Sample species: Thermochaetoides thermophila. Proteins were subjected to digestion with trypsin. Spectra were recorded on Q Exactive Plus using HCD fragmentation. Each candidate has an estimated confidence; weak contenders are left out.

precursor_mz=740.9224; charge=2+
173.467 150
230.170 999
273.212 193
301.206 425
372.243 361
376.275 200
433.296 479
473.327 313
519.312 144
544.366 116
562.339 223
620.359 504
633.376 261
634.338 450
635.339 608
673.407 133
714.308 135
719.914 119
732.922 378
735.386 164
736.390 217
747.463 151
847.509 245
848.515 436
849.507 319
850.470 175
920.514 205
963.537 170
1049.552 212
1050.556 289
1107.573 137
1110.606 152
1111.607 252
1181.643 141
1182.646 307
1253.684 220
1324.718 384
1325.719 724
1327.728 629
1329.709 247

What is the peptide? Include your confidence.
* [TMT6plex]-AAFDTLAEGK[TMT6plex] (99%)

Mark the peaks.
y1 at 376.275 | y2 at 433.296 | y3 at 562.339 | y4 at 633.376 | y6 at 847.509 | b1 at 301.206 | b2 at 372.243 | b3 at 519.312 | b4 at 634.338 | b5 at 735.386 | a1 at 273.212 | cleaved tag at 230.170

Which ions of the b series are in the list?
b1, b2, b3, b4 and b5.

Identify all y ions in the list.
y1, y2, y3, y4 and y6.

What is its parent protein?
Isocitrate dehydrogenase [NAD] subunit 2, mitochondrial (CTHT_0033640, G0S5U4, Chaetomium thermophilum), residues 350 to 359.

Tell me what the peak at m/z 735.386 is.
The signal at m/z 735.386 corresponds to b5, namely the first 5 residues (AAFDT), charge 1+.